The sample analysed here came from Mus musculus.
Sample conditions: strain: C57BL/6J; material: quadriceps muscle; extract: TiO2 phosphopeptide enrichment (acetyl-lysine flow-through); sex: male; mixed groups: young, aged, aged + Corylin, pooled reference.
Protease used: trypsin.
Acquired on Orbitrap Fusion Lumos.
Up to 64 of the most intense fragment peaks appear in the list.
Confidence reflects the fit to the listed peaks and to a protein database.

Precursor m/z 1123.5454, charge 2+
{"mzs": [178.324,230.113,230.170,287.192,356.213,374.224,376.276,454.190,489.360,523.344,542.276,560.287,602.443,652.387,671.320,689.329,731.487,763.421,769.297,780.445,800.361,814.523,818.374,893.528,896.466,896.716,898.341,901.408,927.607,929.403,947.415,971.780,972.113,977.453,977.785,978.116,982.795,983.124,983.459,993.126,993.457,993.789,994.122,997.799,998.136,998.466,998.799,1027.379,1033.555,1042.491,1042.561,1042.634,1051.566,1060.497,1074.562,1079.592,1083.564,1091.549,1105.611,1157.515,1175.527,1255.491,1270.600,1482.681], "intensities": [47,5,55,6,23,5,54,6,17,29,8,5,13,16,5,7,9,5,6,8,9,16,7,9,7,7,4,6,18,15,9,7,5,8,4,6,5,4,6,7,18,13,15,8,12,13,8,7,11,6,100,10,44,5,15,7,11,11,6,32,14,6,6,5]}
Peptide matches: {"[TMT6plex]-GS[Phospho]GEEEEIDIM[Oxidation]ELLK[TMT6plex]": "confident, 99%"}
Modified residues: a TMT 6/10/11-plex tag on the N-terminus, phosphorylation on S2, oxidation on M11 and a TMT 6/10/11-plex tag on K15; Molecular formula: C87[13C]8H159N18[15N]2O37PS; Calculated mass: 2245.0842 Da; Error: -3.6 ppm; Bond coverage: 10 of 14; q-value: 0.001; Protein match: Titin (Ttn, A2ASS6); Protein positions: 9458-9472; Organism: Mus musculus; Precursor neutral mass: 2245.076 Da; Residues whose order the peaks leave open: G3-E5, I8-D9, I10-M11
Fragment ions: 230.170 (cleaved tag); 376.276 (y(1)); 1157.515 (b(9)-H3PO4); 356.213 (b(2)-H3PO4); 927.607 (y(6)-CH4SO); 489.360 (y(2)); 814.523 (y(5)-CH4SO); 1074.562 (precursor-H3PO4 2+); 929.403 (b(7)-H3PO4); 602.443 (y(3)); 1091.549 (precursor-CH4SO 2+); 1042.634 (y(7)-CH4SO); 731.487 (y(4)); 800.361 (b(6)-H3PO4); 542.276 (b(4)-H3PO4); 1027.379 (b(7)); 769.297 (b(5)); 454.190 (b(2)); 1270.600 (b(10)-H3PO4); 1042.491 (b(8)-H3PO4); 1255.491 (b(9)); 287.192 (b(1)); 671.320 (b(5)-H3PO4); 898.341 (b(6))